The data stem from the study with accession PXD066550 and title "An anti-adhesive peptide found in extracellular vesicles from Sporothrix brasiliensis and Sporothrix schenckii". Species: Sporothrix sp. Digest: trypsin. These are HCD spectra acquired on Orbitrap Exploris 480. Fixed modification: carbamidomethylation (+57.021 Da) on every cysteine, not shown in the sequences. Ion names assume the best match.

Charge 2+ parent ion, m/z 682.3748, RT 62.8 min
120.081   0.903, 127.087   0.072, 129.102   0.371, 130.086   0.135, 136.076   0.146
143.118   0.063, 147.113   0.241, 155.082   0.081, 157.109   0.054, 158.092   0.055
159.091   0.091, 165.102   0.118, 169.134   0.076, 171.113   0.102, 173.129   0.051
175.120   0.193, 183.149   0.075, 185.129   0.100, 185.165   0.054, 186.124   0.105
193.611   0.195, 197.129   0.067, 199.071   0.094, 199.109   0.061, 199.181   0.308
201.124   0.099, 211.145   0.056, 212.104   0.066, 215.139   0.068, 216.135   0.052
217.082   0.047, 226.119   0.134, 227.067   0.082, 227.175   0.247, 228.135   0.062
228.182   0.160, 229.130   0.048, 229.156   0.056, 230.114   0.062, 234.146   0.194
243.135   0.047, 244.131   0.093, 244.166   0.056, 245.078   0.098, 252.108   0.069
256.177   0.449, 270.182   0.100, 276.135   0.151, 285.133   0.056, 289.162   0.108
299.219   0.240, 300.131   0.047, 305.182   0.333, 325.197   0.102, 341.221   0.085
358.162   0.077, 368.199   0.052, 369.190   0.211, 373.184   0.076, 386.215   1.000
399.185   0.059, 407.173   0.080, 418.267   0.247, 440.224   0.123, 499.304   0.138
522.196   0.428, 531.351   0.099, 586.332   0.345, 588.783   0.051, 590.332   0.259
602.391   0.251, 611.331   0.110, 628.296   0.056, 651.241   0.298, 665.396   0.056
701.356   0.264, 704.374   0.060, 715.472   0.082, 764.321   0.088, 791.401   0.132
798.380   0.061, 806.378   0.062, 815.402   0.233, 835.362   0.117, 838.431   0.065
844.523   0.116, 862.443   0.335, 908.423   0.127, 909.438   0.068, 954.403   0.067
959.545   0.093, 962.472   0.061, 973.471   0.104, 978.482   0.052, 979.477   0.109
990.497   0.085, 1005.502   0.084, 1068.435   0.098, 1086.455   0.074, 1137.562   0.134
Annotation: 147.113 y1, 590.332 y5, 704.374 y6, 791.401 y7, 862.443 y8, 990.497 y9, 1137.562 y10, 227.175 b2, 129.102 y1-H2O, 130.086 y1-NH3, 201.124 y2-NH3, 973.471 y9-NH3, 199.181 a2, 373.184 int PQF, 120.081 immonium F
Leading candidate: ILFQASNPQFAK
Assignment confidence: 99%
Mass error: +4.0 ppm | Backbone bonds with an ion: 7 of 11